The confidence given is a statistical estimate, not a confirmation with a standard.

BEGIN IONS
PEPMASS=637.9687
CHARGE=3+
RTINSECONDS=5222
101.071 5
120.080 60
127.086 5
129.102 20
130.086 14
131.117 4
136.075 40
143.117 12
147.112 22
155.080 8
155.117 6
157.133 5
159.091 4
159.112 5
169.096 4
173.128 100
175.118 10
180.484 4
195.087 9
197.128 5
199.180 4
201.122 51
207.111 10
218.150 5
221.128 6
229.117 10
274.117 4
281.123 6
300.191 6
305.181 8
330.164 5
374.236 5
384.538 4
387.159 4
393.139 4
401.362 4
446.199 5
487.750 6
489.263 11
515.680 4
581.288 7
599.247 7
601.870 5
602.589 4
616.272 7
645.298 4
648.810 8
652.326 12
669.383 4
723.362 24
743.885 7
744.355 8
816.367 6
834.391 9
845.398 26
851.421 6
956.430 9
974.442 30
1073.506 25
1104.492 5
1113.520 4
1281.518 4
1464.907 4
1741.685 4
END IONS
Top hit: NGPSLM[+15.9949]PGGSFQAYDNIK 0.90
Mods: oxidation on M6 | Formula: C83H126N22O28S | Calculated monoisotopic mass: 1910.8833 Da | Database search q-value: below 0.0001
Peak labels:
120.080	immonium F
136.075	immonium Y
723.362	y6
147.112	y1
129.102	y1-H2O
130.086	y1-NH3
652.326	y5
489.263	y4
834.391	y7-NH3
648.810	y12^2
616.272	b6
599.247	b6-NH3
851.421	y7
101.071	immonium Q
374.236	y3
446.199	int(PGGSF)
393.139	int(YDN)

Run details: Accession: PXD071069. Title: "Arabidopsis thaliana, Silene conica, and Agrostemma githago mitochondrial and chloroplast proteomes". The sample: organism: Arabidopsis thaliana; strain: Col-0; material: purified chloroplasts from rosette leaves; time: about 9 weeks after sowing; medium: potting mix, short day (10 h light); extract: PreOmics iST lysis, S-trap tryptic digest. The digestion used trypsin. Mass spectrometer Q Exactive HF, fragmentation HCD.